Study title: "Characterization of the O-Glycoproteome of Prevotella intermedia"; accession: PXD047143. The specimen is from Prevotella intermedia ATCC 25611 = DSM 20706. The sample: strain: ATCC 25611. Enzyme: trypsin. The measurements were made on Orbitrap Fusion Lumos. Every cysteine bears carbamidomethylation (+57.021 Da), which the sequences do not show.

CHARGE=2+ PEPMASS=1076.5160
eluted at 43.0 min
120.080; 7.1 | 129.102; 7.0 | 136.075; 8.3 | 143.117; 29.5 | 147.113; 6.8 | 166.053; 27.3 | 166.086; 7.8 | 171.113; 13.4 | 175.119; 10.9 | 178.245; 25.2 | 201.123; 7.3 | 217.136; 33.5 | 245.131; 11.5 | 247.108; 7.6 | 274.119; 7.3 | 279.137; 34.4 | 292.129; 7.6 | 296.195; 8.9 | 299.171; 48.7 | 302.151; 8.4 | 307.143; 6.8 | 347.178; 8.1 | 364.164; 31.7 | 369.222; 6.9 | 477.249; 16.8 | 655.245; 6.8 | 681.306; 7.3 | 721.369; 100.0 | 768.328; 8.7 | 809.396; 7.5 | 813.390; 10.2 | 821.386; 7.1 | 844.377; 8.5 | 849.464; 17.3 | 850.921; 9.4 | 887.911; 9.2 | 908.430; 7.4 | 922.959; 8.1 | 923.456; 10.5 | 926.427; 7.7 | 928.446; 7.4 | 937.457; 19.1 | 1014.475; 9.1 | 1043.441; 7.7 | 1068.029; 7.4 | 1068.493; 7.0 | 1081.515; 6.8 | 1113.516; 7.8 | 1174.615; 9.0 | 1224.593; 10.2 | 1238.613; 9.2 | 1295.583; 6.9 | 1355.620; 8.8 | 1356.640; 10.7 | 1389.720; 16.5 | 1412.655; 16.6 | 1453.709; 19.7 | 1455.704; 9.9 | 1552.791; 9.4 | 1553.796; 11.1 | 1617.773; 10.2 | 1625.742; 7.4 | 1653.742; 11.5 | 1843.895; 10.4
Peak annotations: y1 +K = 147.11; y2 +C = 307.14; y3 +G = 364.16; y4 +I = 477.25; y6 +PF = 721.37; y7 +K = 849.46; y10 +EM(+15.99)L = 1238.61; y12 +SQ = 1453.71; b2 +MI = 245.13; b3 +G = 302.15; b9 = 1043.44; b16++ = 923.46; y1-H2O = 129.10; y12-CH4SO = 1389.72; y13-CH4SO = 1552.79; y16-CH4SO = 1843.90; b6-H2O = 681.31; b7-H2O = 768.33; a2 = 217.14; int GSF-H2O = 274.12; int GSF = 292.13; F immonium = 120.08; Y immonium = 136.08; y13-CH4SO 13C = 1553.80
Hits:
#1 MIGSFYSQEM(+15.99)LKPFIGCK | 0.99